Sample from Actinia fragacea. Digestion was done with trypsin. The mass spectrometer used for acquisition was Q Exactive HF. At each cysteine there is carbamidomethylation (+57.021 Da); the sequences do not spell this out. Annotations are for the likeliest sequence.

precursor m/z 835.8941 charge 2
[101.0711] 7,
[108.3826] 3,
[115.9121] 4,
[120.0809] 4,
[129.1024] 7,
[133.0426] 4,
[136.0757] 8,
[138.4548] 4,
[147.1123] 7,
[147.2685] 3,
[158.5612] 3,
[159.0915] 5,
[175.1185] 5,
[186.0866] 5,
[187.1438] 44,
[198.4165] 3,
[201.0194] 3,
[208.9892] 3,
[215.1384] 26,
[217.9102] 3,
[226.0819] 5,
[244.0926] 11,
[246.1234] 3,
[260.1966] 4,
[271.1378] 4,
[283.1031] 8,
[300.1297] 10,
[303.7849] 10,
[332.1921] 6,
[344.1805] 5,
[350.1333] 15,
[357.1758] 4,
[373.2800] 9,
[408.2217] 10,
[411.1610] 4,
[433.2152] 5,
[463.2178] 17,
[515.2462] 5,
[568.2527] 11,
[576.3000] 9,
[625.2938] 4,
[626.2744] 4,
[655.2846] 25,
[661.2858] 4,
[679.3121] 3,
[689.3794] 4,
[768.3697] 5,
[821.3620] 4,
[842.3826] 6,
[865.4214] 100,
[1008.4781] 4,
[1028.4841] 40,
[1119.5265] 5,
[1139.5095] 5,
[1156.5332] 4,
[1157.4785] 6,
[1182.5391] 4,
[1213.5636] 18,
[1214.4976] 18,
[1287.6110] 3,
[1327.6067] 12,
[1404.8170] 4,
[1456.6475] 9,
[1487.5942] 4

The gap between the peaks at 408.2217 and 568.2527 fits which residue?
Measured gap 160.0310 versus residue mass 160.0306: a match to cysteine (C) with carbamidomethylation.

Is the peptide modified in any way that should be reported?
None.

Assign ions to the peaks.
[(147.1123, "y1"), (408.2217, "y4"), (568.2527, "y5"), (655.2846, "y6"), (768.3697, "y7"), (865.4214, "y8"), (433.2152, "y8 2+"), (1028.4841, "y9"), (1156.5332, "y10"), (1213.5636, "y11"), (1327.6067, "y12"), (1456.6475, "y13"), (215.1384, "b2"), (344.1805, "b3"), (515.2462, "b5"), (129.1024, "y1-H2O"), (1139.5095, "y10-NH3"), (625.2938, "b6-H2O"), (626.2744, "b6-NH3"), (187.1438, "a2"), (186.0866, "GQ internal"), (226.0819, "EN-H2O internal"), (244.0926, "EN internal"), (300.1297, "NGQ internal"), (357.1758, "LEN internal"), (101.0711, "imm Q"), (120.0809, "imm F"), (133.0426, "imm C(cam)"), (136.0757, "imm Y")]

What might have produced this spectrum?
1) TLENGQYPLSCGGFK (prob. 99%)

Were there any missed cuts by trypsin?
The peptide contains none.

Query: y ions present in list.
y1, y4, y5, y6, y7, y8, y9, y10, y11, y12 and y13.